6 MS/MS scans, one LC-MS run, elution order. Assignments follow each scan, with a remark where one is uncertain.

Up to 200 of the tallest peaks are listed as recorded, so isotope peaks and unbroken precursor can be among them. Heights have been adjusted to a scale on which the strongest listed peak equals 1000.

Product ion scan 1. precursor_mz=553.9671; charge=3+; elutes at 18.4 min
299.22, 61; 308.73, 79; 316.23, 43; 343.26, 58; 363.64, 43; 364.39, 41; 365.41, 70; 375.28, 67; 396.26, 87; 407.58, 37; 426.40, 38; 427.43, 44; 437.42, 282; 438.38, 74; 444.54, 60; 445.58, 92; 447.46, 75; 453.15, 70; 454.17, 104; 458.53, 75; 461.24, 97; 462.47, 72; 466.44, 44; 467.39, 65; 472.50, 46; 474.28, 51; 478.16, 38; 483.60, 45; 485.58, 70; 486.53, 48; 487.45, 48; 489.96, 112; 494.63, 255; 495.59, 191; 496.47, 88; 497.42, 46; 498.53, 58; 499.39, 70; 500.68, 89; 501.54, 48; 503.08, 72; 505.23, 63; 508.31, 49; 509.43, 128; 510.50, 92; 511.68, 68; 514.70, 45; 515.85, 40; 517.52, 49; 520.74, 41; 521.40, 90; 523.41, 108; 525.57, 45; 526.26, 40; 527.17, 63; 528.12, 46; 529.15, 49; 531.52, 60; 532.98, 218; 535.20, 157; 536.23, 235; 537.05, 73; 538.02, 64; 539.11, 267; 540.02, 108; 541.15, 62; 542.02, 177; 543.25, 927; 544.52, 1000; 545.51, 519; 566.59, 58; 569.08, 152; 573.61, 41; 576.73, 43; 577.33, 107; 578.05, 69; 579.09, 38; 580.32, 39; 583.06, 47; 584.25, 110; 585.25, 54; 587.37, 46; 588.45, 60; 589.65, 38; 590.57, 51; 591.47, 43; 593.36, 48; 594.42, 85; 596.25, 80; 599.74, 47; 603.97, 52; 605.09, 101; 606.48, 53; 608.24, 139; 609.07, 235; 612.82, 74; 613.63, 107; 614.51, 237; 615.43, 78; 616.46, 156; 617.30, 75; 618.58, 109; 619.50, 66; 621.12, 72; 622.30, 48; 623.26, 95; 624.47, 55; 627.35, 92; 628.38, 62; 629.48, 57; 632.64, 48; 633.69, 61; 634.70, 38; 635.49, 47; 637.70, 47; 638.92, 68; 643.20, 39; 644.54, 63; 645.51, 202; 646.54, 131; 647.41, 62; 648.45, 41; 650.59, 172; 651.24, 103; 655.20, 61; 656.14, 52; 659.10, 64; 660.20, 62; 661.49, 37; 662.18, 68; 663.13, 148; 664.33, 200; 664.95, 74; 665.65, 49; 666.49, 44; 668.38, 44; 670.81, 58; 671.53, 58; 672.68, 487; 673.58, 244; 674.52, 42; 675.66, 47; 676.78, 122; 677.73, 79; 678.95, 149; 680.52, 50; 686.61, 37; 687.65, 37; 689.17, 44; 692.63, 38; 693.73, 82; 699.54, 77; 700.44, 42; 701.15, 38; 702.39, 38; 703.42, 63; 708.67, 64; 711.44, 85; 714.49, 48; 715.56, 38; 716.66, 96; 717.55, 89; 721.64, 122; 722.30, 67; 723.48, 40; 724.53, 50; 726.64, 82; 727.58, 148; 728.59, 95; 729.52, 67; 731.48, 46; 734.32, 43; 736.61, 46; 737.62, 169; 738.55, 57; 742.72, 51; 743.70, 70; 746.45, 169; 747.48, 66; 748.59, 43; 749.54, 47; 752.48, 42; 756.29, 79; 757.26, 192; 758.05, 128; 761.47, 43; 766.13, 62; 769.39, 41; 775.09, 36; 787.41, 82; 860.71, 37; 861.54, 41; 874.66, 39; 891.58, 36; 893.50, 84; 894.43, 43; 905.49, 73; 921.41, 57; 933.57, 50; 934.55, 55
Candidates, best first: {"WEKLDN(+0.98)FINRPVK": 0.40, "WEKLDNFIN(+0.98)RPVK": 0.25}
These differ only in where the modification sits.
Fragment ions, assuming the first:
| m/z | ion |
|---|---|
| 437.42 | y7^2+ |
| 543.25 | y9-H2O^2+ |
| 609.07 | y10^2+ |
| 672.68 | y11^2+ |
| 737.62 | y12^2+ |
| 787.41 | b6 |

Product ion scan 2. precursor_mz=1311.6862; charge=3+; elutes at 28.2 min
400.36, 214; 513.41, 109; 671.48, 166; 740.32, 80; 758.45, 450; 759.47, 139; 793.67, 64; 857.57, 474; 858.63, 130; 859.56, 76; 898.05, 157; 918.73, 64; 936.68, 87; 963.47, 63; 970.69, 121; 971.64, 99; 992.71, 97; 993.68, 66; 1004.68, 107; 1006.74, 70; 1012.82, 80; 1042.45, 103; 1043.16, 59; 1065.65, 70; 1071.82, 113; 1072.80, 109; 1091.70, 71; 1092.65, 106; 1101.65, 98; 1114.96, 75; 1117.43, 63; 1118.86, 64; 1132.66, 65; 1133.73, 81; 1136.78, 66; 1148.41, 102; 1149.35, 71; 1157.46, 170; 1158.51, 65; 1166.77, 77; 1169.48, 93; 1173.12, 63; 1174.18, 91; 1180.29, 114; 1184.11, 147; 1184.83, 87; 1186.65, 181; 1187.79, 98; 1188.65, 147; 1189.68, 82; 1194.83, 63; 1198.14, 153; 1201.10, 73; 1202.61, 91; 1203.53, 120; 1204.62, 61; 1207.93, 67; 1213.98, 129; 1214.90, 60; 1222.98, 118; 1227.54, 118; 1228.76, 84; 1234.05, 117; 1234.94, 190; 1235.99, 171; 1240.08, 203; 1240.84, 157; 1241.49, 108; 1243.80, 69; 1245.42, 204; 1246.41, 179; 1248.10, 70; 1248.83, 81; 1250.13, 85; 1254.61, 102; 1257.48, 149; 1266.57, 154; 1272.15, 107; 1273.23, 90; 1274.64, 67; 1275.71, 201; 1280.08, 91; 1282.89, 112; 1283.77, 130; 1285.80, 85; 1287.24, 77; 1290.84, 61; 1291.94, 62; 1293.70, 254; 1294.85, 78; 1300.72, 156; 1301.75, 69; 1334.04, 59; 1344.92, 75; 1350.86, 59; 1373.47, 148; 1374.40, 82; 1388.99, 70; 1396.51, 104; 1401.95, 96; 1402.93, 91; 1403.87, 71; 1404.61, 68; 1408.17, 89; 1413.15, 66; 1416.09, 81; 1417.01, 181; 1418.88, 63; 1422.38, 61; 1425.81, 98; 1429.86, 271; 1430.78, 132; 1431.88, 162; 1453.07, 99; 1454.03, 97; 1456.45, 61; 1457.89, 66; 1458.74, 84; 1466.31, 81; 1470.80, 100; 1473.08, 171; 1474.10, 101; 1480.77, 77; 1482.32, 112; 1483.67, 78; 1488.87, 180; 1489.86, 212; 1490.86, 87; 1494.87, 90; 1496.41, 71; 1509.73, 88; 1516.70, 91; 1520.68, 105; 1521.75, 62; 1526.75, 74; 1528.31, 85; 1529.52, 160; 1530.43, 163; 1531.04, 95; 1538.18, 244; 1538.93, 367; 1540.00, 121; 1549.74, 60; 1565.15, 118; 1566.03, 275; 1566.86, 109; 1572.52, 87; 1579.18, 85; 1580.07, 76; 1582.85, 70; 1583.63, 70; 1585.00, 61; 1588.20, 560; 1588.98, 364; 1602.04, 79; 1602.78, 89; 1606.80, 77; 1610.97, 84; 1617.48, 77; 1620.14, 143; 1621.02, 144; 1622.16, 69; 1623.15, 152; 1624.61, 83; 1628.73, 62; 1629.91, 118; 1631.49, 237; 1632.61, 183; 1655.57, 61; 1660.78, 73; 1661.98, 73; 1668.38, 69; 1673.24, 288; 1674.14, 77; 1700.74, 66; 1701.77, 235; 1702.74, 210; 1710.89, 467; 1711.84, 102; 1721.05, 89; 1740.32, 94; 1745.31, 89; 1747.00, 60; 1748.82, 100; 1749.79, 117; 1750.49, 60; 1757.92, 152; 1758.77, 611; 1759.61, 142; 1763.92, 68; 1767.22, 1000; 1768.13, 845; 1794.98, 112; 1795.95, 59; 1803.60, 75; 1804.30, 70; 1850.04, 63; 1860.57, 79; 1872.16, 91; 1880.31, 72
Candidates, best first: no peptide assigned

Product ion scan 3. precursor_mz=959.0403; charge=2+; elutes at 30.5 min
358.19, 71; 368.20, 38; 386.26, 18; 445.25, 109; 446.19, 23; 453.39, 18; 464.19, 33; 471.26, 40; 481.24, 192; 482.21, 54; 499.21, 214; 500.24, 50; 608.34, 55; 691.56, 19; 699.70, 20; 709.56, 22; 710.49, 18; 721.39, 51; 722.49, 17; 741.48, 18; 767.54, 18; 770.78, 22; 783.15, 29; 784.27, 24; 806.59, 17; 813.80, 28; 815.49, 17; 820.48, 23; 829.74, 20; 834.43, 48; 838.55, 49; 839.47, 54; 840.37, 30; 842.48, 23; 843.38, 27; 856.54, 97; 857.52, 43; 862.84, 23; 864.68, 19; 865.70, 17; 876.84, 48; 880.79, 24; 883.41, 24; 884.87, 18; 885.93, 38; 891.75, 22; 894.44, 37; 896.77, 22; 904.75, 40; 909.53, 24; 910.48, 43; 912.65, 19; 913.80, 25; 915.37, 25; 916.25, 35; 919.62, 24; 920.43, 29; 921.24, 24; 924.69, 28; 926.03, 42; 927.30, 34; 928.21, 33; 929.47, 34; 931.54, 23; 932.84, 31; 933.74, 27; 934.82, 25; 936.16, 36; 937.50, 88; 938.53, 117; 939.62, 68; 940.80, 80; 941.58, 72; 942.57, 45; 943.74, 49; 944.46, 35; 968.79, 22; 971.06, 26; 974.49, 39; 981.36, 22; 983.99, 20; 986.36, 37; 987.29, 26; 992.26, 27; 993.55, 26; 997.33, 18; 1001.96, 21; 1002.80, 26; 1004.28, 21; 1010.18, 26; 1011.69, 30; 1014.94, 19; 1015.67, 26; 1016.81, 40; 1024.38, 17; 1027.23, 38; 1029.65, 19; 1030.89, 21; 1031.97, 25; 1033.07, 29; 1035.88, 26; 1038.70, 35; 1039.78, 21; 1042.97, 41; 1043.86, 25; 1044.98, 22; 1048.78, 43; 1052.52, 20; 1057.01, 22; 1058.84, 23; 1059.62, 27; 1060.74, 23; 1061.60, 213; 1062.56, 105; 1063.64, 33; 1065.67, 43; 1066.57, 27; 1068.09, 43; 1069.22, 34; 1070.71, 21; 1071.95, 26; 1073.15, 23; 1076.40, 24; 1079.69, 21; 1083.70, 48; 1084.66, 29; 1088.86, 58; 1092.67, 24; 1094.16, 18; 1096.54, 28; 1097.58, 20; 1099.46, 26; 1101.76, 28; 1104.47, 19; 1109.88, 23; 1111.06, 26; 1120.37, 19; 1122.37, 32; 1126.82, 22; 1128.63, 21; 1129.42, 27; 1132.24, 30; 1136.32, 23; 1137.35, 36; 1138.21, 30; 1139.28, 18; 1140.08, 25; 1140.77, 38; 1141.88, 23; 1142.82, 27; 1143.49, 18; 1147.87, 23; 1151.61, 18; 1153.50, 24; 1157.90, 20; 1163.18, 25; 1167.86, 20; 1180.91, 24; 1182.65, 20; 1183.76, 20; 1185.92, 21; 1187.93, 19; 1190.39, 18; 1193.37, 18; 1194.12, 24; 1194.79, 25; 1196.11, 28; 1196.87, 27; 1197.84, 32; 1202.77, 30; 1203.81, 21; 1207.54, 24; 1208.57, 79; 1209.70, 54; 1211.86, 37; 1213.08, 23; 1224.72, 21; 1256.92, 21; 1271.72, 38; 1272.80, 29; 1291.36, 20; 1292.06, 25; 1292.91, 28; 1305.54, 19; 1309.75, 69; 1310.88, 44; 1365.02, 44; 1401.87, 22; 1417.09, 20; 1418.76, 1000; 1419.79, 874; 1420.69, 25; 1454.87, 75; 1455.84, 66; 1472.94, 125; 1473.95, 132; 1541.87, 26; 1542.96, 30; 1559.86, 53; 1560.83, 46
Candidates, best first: {"GLNTIPLFVQLLYSPIE": 0.99}
Fragment ions:
| m/z | ion |
|---|---|
| 368.20 | b4-H2O |
| 445.25 | y4 |
| 446.19 | y4 13C |
| 471.26 | a5 |
| 481.24 | b5-H2O |
| 499.21 | b5 |
| 500.24 | b5 13C |
| 608.34 | y5 |
| 721.39 | y6 |
| 722.49 | y6 13C |
| 834.43 | y7 |
| 839.47 | b8-NH3 |
| 840.37 | b8-NH3 13C |
| 856.54 | b8 |
| 857.52 | b8 13C |
| 937.50 | b9-H2O |
| 938.53 | b9-NH3 |
| 939.62 | b9-NH3 13C |
| 1061.60 | y9 |
| 1062.56 | y9 13C |
| 1083.70 | b10 |
| 1084.66 | b10 13C |
| 1309.75 | b12 |
| 1310.88 | b12 13C |
| 1418.76 | y12 |
| 1419.79 | y12 13C |
| 1454.87 | b13-H2O |
| 1472.94 | b13 |
| 1473.95 | b13 13C |
| 1541.87 | b14-H2O |
| 1559.86 | b14 |
| 1560.83 | b14 13C |

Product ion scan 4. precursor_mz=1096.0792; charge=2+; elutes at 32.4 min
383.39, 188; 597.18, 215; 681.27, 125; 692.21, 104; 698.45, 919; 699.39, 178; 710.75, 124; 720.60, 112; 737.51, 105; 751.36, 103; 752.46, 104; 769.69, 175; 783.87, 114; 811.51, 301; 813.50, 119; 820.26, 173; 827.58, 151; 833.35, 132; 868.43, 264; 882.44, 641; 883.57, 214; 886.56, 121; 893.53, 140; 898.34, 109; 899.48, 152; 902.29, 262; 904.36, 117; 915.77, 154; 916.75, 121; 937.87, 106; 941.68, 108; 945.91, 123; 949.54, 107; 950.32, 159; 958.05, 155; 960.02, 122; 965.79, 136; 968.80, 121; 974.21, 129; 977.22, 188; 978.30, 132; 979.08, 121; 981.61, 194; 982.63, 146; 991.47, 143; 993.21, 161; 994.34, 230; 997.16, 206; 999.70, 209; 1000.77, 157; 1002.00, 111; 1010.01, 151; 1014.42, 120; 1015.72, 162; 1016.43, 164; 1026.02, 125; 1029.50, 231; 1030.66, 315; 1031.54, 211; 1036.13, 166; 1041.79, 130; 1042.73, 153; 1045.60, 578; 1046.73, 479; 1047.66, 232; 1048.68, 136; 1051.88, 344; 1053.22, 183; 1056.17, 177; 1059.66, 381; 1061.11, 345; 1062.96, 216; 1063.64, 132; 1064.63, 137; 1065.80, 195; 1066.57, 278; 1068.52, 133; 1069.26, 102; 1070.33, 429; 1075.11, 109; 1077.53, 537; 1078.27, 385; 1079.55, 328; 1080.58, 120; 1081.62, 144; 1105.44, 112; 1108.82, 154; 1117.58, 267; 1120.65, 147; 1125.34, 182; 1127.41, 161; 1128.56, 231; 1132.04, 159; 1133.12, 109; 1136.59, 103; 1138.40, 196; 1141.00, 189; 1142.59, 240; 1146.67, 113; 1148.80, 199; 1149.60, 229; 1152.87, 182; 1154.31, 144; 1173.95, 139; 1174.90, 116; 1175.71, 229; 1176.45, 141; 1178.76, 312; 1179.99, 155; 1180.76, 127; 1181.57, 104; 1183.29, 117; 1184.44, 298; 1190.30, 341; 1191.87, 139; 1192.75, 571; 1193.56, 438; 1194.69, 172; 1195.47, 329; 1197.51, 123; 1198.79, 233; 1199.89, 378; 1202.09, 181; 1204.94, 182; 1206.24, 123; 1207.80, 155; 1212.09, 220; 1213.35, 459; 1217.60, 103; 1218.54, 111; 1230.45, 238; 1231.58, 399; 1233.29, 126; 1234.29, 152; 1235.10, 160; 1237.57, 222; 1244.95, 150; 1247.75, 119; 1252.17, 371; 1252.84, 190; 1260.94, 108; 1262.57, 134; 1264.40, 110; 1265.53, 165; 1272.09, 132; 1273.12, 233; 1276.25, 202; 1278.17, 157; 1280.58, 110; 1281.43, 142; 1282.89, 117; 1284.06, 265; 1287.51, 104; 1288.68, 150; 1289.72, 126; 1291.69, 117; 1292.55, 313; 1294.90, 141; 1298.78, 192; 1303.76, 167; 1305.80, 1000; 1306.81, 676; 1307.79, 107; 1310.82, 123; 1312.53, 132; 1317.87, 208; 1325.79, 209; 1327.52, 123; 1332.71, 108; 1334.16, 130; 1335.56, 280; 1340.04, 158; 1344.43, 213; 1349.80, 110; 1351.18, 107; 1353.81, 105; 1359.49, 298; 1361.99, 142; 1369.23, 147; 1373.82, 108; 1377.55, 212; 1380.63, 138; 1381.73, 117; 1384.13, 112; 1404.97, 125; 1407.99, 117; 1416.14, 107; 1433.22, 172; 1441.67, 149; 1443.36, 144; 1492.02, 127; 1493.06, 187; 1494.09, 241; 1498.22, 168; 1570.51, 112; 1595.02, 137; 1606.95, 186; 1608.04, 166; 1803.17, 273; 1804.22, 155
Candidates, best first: {"MLGSPVDSVLFYAITTLHNL": 0.99}
Fragment ions:
| m/z | ion |
|---|---|
| 698.45 | y6 |
| 699.39 | y6 13C |
| 811.51 | y7 |
| 868.43 | b9-H2O |
| 882.44 | y8 |
| 883.57 | y8 13C |
| 886.56 | b9 |
| 1030.66 | y19^2+ or b19^2+ |
| 1045.60 | y9 |
| 1046.73 | y9 13C |
| 1146.67 | b11 |
| 1192.75 | y10 |
| 1193.56 | y10 13C |
| 1291.69 | b12-H2O |
| 1305.80 | y11 |
| 1306.81 | y11 13C |
| 1606.95 | y14 |
| 1608.04 | y14 13C |

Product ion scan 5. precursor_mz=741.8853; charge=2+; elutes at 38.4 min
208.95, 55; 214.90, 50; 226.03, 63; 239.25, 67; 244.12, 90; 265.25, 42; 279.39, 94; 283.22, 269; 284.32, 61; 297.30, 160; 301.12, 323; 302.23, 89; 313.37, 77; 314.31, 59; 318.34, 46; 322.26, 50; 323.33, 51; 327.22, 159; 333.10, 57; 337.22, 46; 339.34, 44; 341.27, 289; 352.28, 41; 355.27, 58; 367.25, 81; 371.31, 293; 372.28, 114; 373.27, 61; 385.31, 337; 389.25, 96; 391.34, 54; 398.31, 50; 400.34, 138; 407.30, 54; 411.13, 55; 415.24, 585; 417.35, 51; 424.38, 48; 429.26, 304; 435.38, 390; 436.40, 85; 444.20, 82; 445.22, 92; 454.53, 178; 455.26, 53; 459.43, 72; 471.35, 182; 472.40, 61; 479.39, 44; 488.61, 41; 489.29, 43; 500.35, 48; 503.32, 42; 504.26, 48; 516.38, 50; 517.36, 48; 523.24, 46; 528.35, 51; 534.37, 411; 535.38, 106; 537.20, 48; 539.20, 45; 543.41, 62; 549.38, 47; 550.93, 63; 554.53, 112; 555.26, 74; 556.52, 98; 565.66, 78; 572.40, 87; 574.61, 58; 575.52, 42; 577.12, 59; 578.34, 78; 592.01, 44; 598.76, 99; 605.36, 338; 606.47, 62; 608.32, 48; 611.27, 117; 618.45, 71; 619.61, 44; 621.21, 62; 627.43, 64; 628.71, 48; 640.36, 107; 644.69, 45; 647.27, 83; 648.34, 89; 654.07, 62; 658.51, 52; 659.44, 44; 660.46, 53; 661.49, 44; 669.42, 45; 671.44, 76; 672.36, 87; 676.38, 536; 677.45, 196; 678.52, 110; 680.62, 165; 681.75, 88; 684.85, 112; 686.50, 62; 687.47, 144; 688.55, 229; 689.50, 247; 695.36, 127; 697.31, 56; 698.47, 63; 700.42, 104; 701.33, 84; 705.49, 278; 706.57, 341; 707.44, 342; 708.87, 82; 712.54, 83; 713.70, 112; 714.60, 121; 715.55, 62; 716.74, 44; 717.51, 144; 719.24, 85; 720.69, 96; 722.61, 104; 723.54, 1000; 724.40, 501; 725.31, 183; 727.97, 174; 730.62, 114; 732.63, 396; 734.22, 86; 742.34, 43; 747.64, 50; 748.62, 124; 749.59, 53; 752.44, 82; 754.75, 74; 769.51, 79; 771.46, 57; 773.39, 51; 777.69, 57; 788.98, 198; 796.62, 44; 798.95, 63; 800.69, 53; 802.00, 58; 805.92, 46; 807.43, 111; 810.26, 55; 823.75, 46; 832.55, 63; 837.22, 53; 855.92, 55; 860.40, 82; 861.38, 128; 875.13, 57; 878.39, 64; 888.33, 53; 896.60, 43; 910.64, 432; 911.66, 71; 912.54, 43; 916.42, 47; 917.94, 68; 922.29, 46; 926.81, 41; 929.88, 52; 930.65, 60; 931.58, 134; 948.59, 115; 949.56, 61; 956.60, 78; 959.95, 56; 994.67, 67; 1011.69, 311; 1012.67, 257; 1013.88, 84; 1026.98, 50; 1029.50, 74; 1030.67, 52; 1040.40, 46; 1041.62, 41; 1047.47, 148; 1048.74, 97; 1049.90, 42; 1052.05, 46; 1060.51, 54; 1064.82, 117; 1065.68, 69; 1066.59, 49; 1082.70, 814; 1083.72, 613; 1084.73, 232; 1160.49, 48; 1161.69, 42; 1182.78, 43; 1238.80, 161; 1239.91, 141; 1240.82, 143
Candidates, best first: {"NEGVATYAAAVLFR at M+1": 0.80}
Fragment ions:
| m/z | ion |
|---|---|
| 244.12 | b2 |
| 283.22 | b3-H2O |
| 301.12 | b3 |
| 322.26 | y2 |
| 400.34 | b4 |
| 435.38 | y3 |
| 436.40 | y3 13C |
| 471.35 | b5 |
| 472.40 | b5 13C |
| 534.37 | y4 |
| 535.38 | y4 13C |
| 555.26 | b6-NH3 |
| 572.40 | b6 |
| 605.36 | y5 |
| 606.47 | y5 13C |
| 676.38 | y6 |
| 677.45 | y6 13C |
| 732.63 | precursor-H2O^2+ |
| 860.40 | b9-NH3 |
| 910.64 | y8 |
| 911.66 | y8 13C |
| 948.59 | b10 |
| 949.56 | b10 13C |
| 1011.69 | y9 |
| 1047.47 | b11 |
| 1082.70 | y10 |
| 1083.72 | y10 13C |
| 1238.80 | y12 |
| 1239.91 | y12 13C |

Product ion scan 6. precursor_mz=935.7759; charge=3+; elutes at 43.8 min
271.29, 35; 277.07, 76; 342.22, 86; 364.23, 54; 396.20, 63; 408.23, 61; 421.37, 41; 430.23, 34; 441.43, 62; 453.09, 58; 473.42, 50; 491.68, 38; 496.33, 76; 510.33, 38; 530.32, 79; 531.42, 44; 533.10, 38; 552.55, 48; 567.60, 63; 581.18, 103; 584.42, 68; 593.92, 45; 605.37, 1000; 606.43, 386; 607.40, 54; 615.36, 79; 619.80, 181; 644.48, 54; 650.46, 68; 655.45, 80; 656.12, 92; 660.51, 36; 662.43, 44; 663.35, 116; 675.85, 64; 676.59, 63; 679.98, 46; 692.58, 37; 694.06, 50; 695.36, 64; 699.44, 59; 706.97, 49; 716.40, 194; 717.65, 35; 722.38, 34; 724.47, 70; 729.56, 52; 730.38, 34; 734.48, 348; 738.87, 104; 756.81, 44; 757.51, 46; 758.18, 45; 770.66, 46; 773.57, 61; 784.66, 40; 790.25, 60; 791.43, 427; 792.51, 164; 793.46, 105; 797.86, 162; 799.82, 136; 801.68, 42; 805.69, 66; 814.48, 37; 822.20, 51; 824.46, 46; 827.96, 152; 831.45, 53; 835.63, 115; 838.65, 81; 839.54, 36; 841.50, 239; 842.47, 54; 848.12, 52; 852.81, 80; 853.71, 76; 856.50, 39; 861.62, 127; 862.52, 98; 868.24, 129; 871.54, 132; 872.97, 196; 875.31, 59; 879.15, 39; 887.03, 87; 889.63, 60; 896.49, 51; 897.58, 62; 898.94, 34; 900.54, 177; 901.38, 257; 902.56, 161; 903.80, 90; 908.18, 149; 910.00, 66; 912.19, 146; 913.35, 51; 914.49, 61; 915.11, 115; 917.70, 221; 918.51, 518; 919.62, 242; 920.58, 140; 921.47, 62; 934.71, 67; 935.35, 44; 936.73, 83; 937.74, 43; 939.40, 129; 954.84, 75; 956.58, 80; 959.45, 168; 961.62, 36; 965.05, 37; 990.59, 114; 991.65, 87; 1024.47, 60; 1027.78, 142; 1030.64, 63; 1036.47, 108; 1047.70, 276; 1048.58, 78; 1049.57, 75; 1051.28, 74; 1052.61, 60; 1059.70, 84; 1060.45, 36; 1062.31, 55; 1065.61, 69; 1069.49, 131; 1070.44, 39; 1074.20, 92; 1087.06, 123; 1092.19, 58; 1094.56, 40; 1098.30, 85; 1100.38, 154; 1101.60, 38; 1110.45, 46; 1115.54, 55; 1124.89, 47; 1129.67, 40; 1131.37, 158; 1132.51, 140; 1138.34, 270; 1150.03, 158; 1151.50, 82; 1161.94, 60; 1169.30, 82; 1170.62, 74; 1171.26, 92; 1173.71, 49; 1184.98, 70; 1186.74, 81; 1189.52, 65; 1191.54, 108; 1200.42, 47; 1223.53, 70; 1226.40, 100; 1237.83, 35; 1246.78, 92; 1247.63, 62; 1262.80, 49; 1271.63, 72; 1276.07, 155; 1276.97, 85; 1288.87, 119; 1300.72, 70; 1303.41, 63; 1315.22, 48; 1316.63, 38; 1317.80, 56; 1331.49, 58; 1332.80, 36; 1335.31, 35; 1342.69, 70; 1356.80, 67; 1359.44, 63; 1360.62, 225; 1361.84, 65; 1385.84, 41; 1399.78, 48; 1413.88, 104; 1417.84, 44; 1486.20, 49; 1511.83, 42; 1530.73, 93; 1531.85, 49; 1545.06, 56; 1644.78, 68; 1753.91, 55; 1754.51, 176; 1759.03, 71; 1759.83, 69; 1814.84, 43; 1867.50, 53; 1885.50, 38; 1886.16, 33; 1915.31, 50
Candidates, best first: {"TEPMAWN(+0.98)ETADLGLDIGAQGEPLGYR": 0.65, "TEPMAWNETADLGLDIGAQ(+0.98)GEPLGYR": 0.15, "TEPMAWNETADLGLDIGAQGEPLGYR at M+1": 0.05}
Fragment ions, assuming the first:
| m/z | ion |
|---|---|
| 530.32 | b5 |
| 581.18 | y11^2+ |
| 605.37 | y5 |
| 606.43 | y5 13C |
| 716.40 | b6 |
| 734.48 | y6 |
| 791.43 | y7 |
| 792.51 | y7 13C |
| 831.45 | b7 |
| 872.97 | y17^2+ |
| 990.59 | y9 |
| 991.65 | y9 13C |
| 1027.78 | b20-H2O^2+ |
| 1047.70 | y10 |
| 1048.58 | y10 13C |
| 1360.62 | b12 |
| 1530.73 | b14 |
| 1531.85 | b14 13C |

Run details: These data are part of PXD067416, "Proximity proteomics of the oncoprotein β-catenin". organism=Homo sapiens. Sample details: strain: HEK293T; material: cells, streptavidin pull-down of biotinylated proteins; genotype: BioID-CTNNB1 fusion, transient; treatment: biotin; dose: 50 µM biotin; time: 18 h biotin labelling; medium: DMEM with 10% fetal bovine serum. Digested with trypsin. Instrument used: LTQ Orbitrap Velos. Fragmentation used: CID. Fragments were measured at unit resolution, so match them within 0.5 m/z.